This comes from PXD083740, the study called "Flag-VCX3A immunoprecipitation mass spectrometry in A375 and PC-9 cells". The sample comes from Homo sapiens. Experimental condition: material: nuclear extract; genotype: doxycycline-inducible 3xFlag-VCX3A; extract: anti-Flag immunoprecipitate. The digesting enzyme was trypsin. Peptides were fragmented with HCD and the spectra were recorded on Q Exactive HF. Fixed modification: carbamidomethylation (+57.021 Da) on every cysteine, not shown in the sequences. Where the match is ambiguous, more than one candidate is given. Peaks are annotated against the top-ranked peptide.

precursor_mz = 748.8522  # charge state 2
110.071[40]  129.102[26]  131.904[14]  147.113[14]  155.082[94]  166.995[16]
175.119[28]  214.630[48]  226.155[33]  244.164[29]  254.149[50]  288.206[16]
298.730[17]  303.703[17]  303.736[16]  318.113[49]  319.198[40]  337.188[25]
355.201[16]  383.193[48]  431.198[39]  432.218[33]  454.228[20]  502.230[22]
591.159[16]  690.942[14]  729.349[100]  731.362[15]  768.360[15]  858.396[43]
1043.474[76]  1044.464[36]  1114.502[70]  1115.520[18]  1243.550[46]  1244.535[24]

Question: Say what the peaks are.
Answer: 155.082: b2, 175.119: y1, 226.155: a3, 254.149: b3, 383.193: b4, 432.218: y4, 454.228: b5, 729.349: y7, 768.360: b8, 858.396: y8, 1043.474: y10, 1114.502: y11, 1243.550: y12

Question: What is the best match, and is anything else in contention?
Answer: PGVEAGQEPAEAGER [0.99]